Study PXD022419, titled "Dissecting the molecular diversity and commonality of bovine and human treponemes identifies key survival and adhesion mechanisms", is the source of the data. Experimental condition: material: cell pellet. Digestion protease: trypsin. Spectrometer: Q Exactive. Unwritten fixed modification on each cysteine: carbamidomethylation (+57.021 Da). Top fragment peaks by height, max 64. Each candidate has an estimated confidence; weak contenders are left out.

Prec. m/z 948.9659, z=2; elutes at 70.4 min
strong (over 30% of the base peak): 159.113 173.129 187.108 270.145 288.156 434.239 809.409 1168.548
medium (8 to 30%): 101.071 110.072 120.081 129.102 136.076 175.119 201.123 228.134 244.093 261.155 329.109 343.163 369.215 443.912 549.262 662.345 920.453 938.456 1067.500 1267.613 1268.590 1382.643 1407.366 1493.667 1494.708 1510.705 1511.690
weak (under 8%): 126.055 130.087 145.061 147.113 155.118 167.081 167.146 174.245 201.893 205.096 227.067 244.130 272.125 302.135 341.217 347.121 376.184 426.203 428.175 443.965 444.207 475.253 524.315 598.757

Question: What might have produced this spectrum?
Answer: SVTVQDVTEEFIDSTAR (firm)

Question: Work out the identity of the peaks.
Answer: 175.119 = y1 | 434.239 = y4 | 549.262 = y5 | 662.345 = y6 | 809.409 = y7 | 938.456 = y8 | 1067.500 = y9 | 1168.548 = y10 | 1267.613 = y11 | 1382.643 = y12 | 1510.705 = y13 | 187.108 = b2 | 288.156 = b3 | 920.453 = y8-H2O | 1493.667 = y13-NH3 | 270.145 = b3-H2O | 369.215 = b4-H2O | 159.113 = a2 | 173.129 = internal-VT-CO | 201.123 = internal-VT | 228.134 = internal-VQ | 244.093 = internal-QD | 343.163 = internal-VQD | 376.184 = internal-FID | 444.207 = internal-TVQD | 101.071 = immonium Q | 120.081 = immonium F